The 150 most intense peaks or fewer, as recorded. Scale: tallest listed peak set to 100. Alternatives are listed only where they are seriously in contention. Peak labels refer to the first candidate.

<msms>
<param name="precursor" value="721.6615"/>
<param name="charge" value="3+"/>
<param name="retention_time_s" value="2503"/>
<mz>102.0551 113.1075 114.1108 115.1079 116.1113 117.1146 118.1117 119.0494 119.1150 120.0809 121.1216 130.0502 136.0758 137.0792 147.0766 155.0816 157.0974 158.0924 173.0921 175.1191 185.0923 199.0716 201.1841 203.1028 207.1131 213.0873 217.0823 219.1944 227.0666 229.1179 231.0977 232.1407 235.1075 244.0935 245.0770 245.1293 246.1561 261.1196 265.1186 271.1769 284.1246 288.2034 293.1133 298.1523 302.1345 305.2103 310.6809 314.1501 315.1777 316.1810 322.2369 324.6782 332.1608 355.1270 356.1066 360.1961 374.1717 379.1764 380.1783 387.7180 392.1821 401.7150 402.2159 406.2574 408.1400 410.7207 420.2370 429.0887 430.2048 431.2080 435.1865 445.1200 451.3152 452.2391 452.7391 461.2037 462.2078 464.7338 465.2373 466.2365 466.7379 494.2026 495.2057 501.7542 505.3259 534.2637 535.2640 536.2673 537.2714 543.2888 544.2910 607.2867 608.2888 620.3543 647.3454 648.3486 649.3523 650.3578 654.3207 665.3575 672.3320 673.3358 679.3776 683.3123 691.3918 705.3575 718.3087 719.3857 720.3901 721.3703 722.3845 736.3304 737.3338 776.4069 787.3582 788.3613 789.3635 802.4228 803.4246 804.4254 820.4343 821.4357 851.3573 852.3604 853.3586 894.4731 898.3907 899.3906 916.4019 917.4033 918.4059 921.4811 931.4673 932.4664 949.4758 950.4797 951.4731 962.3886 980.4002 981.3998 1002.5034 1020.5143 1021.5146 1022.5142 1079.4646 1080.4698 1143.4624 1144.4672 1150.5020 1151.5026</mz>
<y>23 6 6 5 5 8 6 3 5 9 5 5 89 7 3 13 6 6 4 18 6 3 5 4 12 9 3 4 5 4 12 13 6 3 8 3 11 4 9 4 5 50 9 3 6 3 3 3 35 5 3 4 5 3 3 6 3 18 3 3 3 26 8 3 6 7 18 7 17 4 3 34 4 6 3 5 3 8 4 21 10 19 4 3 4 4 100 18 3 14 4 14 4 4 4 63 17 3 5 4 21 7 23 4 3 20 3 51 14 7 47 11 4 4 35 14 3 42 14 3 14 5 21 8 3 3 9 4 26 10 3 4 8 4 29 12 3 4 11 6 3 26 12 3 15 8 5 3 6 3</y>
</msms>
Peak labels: y1 at 175.1191, y2 at 232.1407, y3 at 379.1764, y4 at 494.2026, y5 at 607.2867, y6 at 736.3304, y7 at 851.3573, y8 at 980.4002, y9 at 1143.4624, b1 at 420.2370, b2 at 535.2640, b3 at 648.3486, b4 at 719.3857, b5 at 820.4343, b6 at 949.4758, b7 at 1020.5143, y1-NH3 at 158.0924, y3-CH4SO at 315.1777, y4-CH4SO at 430.2048, y5-CH4SO at 543.2888, y6-CH4SO at 672.3320, y7-CH4SO at 787.3582, y8-CH4SO at 916.4019, y8-H2O at 962.3886, y9-CH4SO at 1079.4646, y10-CH4SO at 1150.5020, b5-H2O at 802.4228, b6-H2O at 931.4673, b7-H2O at 1002.5034, a3 at 620.3543, a4 at 691.3918, a6 at 921.4811, internal AT-H2O at 155.0816, internal AT at 173.0921, internal TE-CO at 203.1028, internal AY-CO at 207.1131, internal TE-H2O at 213.0873, internal ED-CO at 217.0823, internal ED-H2O at 227.0666, internal DI at 229.1179, internal TE at 231.0977, internal AY at 235.1075, internal ED at 245.0770, internal YE-CO at 265.1186, internal ATE-H2O at 284.1246, internal YE at 293.1133, internal ATE at 302.1345, internal YED at 408.1400, imm(E) at 102.0551, imm(Y) at 136.0758, intact tag at 305.2103, tag reporter at 113.1075, tag reporter at 114.1108, tag reporter at 115.1079, tag reporter at 116.1113, tag reporter at 117.1146, tag reporter at 118.1117, tag reporter at 119.1150, tag reporter at 121.1216, imm(Y) 13C at 137.0792, y3-CH4SO 13C at 316.1810, y3 13C at 380.1783, y4-CH4SO 13C at 431.2080, y4 13C at 495.2057, b2 13C at 536.2673, b2 13C2 at 537.2714, y5-CH4SO 13C at 544.2910, y5 13C at 608.2888, b3 13C at 649.3523, b3 13C2 at 650.3578, y6-CH4SO 13C at 673.3358, b4 13C at 720.3901, y6 13C at 737.3338, y7-CH4SO 13C at 788.3613, y7-CH4SO 13C2 at 789.3635, b5-H2O 13C at 803.4246, b5-H2O 13C2 at 804.4254, b5 13C at 821.4357, y7 13C at 852.3604, y7 13C2 at 853.3586, y8-CH4SO 13C at 917.4033, y8-CH4SO 13C2 at 918.4059, b6-H2O 13C at 932.4664, b6 13C at 950.4797, b6 13C2 at 951.4731, y8 13C at 981.3998, b7 13C at 1021.5146, b7 13C2 at 1022.5142, y9-CH4SO 13C at 1080.4698, y9 13C at 1144.4672, y10-CH4SO 13C at 1151.5026
Top hit: [+304.2054]-DDIATEAYEDELDM[+15.9949]GR (confidence 99%)
Modifications: an iTRAQ 8-plex tag on the N-terminus and oxidation on M14
Formula: C82[13C]7H139N22[15N]O37S
Precursor error: -0.1 ppm
Matched intensity: 72%
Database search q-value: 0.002
Residues the ladder does not order: none

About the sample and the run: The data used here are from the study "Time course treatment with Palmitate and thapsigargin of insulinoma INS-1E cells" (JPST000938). The biological source of the sample is Rattus rattus. Rat INS-1E insulinoma cells were treated with palmitate or thapsigargin over a time course (0, 4, 16, 24 h) in biological duplicate, each set labelled with iTRAQ 8-plex. The study maps the beta-cell proteome response to lipotoxicity and ER stress. Recorded for this sample: material: INS-1E insulinoma cells; strain: INS-1E. Digestion protease: trypsin. Instrument: LTQ Orbitrap Velos, HCD.